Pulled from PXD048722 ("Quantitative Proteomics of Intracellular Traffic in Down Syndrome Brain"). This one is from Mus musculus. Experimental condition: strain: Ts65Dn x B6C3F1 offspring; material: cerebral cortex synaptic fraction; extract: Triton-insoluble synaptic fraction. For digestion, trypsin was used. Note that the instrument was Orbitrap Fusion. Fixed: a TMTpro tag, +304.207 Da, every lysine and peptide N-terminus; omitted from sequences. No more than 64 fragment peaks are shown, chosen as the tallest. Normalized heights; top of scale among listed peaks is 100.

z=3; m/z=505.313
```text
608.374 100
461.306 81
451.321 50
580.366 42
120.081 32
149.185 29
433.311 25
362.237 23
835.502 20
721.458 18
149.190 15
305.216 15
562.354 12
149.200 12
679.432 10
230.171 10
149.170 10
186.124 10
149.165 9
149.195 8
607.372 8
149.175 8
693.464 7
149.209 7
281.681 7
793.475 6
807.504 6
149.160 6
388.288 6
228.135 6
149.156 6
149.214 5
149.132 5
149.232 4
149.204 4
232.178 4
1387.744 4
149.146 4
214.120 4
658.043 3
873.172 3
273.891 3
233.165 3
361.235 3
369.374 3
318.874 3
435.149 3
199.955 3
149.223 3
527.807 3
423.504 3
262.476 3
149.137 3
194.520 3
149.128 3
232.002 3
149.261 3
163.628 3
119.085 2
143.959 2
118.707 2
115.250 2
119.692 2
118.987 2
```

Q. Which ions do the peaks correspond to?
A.
451.32  y1
580.37  y2
679.43  y3
793.48  y4
362.24  b1
461.31  b2
608.37  b3
721.46  b4
835.50  b5
562.35  y2-18
281.68  y2-18^2+
433.31  a2
693.46  a4
807.50  a5
186.12  NV-28 internal
214.12  NV internal
228.14  IN internal
120.08  immonium F
305.22  intact tag

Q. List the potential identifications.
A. GVFINVEK (confidence 0.99)

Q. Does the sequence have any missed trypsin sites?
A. There are none.

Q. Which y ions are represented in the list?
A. y1, y2, y3 and y4.

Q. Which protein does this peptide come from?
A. Exocyst complex component 1 (Exoc1, Q8R3S6), residues 708 to 715.

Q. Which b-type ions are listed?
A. b1, b2, b3, b4 and b5.